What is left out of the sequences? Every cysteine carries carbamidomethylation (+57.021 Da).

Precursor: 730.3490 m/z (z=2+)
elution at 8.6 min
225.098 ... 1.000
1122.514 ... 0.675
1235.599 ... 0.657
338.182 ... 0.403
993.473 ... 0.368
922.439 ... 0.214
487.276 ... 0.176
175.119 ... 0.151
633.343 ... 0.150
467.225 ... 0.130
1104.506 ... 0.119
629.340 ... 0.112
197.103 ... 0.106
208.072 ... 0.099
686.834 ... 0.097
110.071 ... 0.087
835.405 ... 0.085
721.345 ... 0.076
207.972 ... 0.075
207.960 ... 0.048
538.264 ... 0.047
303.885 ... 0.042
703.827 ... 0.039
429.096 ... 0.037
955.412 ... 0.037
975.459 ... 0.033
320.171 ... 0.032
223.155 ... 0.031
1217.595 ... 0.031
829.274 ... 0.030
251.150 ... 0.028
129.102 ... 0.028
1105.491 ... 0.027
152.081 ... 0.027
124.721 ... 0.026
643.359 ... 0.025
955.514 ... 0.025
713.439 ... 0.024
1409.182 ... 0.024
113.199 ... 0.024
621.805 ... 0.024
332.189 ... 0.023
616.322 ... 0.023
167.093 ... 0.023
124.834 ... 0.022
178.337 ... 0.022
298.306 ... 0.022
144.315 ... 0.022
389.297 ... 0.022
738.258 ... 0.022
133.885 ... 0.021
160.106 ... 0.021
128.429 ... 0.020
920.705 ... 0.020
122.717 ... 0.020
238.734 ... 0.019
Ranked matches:
- SHLEASSDQW[Oxidation]KR | likely
Annotation:
* 110.071 = immonium H
* 175.119 = y1
* 197.103 = a2
* 223.155 = int HL-28
* 225.098 = b2
* 251.150 = int HL
* 320.171 = b3-18
* 338.182 = b3
* 467.225 = b4
* 487.276 = y3-18
* 538.264 = b5
* 616.322 = y4-17
* 633.343 = y4
* 686.834 = y11(2+)
* 721.345 = prec-18(2+)
* 835.405 = y6
* 922.439 = y7
* 955.412 = b9
* 975.459 = y8-18
* 993.473 = y8
* 1104.506 = y9-18
* 1105.491 = y9-17
* 1122.514 = y9
* 1217.595 = y10-18
* 1235.599 = y10

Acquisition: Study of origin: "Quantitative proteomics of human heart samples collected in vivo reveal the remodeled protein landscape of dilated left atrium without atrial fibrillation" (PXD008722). The sample was sourced from Homo sapiens. Recorded for this sample: material: right atrium biopsy; clinical group: mitral valve regurgitation; fraction: 11. Proteins were proteolysed with trypsin. For these measurements the instrument was Q Exactive and fragmentation was done by HCD.